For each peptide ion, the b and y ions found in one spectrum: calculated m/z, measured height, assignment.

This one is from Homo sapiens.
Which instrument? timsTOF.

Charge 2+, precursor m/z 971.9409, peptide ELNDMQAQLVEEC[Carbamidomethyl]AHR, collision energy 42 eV
243.13 83 b2
930.40 100 b8
1013.48 44 y8
1043.48 55 b9
1141.54 97 y9
1142.55 39 b10

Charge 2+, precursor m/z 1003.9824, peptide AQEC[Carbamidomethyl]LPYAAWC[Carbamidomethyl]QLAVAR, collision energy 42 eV
329.15 32 b3
416.26 60 y4
489.18 88 b4
602.26 44 b5
657.40 59 y6
817.43 71 y7
933.41 42 b8
1003.51 30 y8
1004.45 100 b9
1074.55 40 y9
1145.59 64 y10
1190.53 57 b10
1308.65 49 y11
1678.82 81 y14

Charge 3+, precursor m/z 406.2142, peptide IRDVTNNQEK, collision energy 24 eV
385.22 54 b3
484.29 52 b4
518.26 42 y4
552.28 100 y9^2
632.30 67 y5
699.38 59 b6
813.42 56 b7

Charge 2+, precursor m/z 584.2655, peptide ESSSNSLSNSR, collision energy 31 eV
376.19 17 y3
463.23 100 y4
505.19 63 b5
576.31 19 y5
592.22 36 b6
663.34 16 y6
777.38 70 y7
864.42 24 y8
951.45 39 y9

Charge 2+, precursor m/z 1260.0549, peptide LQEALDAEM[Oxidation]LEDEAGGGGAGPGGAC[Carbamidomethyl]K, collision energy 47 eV
646.30 59 y7
670.34 40 b6
831.38 28 y10
870.42 28 b8
945.42 30 y12
1016.46 58 y13
1259.58 100 b11
1260.53 29 y15
1374.61 33 b12
1389.57 96 y16
1502.65 47 y17

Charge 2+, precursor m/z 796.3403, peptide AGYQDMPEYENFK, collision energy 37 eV
292.13 22 b3
294.18 10 y2
408.22 15 y3
420.19 31 b4
535.21 35 b5
537.27 20 y4
666.26 29 b6
700.33 24 y5
763.31 8 b7
829.37 19 y6
892.35 10 b8
926.43 100 y7
1055.41 9 b9
1057.47 15 y8
1172.49 5 y9
1300.55 11 y10

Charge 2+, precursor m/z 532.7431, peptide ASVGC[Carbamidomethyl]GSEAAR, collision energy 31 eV
258.14 22 b3
315.17 10 b4
317.19 25 y3
446.24 21 y4
532.22 20 b6
533.27 42 y5
590.29 38 y6
619.25 7 b7
750.32 32 y7
807.34 100 y8
890.37 13 b10
906.41 18 y9
993.44 12 y10

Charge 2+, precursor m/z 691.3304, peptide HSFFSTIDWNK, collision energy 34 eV
225.10 48 b2
261.16 35 y2
372.17 57 b3
447.24 23 y3
519.24 44 b4
562.26 66 y4
606.27 40 b5
776.39 40 y6
820.40 21 b7
863.43 47 y7
935.43 100 b8
1010.49 34 y8
1121.51 43 b9
1157.56 24 y9
1244.59 45 y10

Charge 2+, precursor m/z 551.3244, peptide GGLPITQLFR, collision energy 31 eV
322.19 67 y2
435.27 41 y3
438.27 24 b5
563.33 18 y4
664.38 100 y5
777.46 82 y6
874.51 72 y7

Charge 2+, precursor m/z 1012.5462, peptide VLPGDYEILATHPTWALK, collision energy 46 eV
482.26 100 b5
517.31 43 y4
618.36 64 y5
645.32 34 b6
715.41 70 y6
774.37 61 b7
852.47 62 y7
887.45 24 b8
953.52 32 y8
1000.53 24 b9
1024.56 45 y9
1137.64 34 y10
1250.73 42 y11

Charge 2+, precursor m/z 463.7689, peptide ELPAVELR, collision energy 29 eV
243.13 20 b2
288.20 33 y2
417.25 17 y3
510.29 9 b5
516.31 37 y4
587.35 82 y5
684.40 100 y6
797.49 13 y7

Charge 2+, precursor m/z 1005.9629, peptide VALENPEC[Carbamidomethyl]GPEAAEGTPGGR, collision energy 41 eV
386.21 100 y4
413.24 29 b4
544.28 16 y6
753.38 15 b7
815.40 34 y9
913.41 15 b8
1041.50 29 y11
1098.52 20 y12
1258.55 25 y13
1267.56 17 b12
1338.60 18 b13
1467.64 15 b14

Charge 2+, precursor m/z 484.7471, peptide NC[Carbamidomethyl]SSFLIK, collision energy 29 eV
260.20 42 y2
373.28 34 y3
520.35 49 y4
596.21 23 b5
607.38 45 y5
694.41 100 y6
709.30 21 b6
822.38 17 b7
854.44 67 y7